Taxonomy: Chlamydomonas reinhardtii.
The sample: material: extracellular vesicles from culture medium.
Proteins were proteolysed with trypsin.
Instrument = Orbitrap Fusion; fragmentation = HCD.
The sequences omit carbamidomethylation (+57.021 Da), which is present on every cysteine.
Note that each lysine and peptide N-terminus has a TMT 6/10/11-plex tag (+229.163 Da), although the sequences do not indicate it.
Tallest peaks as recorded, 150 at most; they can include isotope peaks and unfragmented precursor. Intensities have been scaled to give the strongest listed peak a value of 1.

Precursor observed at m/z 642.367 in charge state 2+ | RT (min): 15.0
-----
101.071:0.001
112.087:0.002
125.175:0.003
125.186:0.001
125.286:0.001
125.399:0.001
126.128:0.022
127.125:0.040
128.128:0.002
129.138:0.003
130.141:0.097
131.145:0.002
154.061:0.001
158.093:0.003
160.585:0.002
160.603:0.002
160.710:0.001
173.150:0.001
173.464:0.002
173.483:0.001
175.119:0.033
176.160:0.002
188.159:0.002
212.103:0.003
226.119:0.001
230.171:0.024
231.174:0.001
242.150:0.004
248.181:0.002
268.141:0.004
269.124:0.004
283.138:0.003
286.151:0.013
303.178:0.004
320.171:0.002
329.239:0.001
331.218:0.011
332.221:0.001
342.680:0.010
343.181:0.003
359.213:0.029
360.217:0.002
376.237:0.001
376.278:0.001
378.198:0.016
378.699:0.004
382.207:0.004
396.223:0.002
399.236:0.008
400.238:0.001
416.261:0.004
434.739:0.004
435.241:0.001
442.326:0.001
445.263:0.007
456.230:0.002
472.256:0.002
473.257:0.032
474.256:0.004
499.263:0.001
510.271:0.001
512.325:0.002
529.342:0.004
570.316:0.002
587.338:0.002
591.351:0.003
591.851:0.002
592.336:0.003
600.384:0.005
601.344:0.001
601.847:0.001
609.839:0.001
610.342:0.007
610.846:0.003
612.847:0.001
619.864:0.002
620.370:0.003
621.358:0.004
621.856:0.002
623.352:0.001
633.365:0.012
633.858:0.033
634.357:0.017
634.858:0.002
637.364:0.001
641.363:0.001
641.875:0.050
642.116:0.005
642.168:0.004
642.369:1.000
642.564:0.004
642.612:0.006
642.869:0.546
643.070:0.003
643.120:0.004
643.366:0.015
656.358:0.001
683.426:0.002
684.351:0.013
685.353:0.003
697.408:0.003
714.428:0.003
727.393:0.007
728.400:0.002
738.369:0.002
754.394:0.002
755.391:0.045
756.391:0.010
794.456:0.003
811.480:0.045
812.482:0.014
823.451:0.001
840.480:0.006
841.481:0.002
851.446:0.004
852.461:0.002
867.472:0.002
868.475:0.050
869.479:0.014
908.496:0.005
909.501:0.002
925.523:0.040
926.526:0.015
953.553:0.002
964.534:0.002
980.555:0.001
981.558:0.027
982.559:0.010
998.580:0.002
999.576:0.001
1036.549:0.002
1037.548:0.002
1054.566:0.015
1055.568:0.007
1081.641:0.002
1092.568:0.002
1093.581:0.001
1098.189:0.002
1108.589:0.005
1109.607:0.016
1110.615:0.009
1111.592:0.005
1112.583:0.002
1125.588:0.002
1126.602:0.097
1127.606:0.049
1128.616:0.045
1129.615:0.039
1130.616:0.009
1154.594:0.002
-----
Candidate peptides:
* ENPNALLQR	0.99
Mods: only the fixed ones
Formula: C52[13C]4H95N16[15N]O17
Theoretical neutral mass: 1282.7196 Da
Matched intensity: 81%
Source protein: Small ribosomal subunit protein uS3c (rps3, Q08365)
Organism: Chlamydomonas reinhardtii
Residues whose order the peaks leave open: none
Ions assigned: 642.369 [precursor++], 642.869 [precursor++ iso1], 130.141 [reporter ion], 868.475 [b6], 755.391 [b5], 811.480 [y7], 925.523 [y8], 127.125 [reporter ion], 175.119 [y1], 633.858 [precursor-NH3++], 473.257 [b2], 359.213 [b1], 981.558 [b7], 230.171 [whole tag], 126.128 [reporter ion], 634.357 [precursor-NH3++ iso1], 643.366 [precursor++ iso2], 926.526 [y8 iso1], 869.479 [b6 iso1], 812.482 [y7 iso1], 684.351 [b4], 286.151 [y2-NH3], 633.365 [precursor-H2O++], 331.218 [a1], 756.391 [b5 iso1], 982.559 [b7 iso1], 399.236 [y3-NH3], 445.263 [a2], 727.393 [a5], 840.480 [a6], 600.384 [y5], 908.496 [y8-NH3], 303.178 [y2], 474.256 [b2 iso1], 851.446 [b6-NH3], 416.261 [y3], 242.150 [int(LQ)], 529.342 [y4], 794.456 [y7-NH3], 129.138 [reporter ion], 685.353 [b4 iso1], 158.093 [y1-NH3], 714.428 [y6], 283.138 [int(PNA)], 212.103 [int(NP)], 131.145 [reporter ion], 128.128 [reporter ion], 512.325 [y4-NH3], 112.087 [imm(R-NH3)], 360.217 [b1 iso1], 634.858 [precursor-NH3++ iso2], 964.534 [b7-NH3], 396.223 [int(PNAL)], 456.230 [b2-NH3], 909.501 [y8-NH3 iso1], 728.400 [a5 iso1], 841.481 [a6 iso1], 738.369 [b5-NH3], 400.238 [y3-NH3 iso1], 656.358 [a4], 231.174 [whole tag iso1], 637.364 [int(PNALLQ)], 332.221 [a1 iso1], 101.071 [imm(Q)]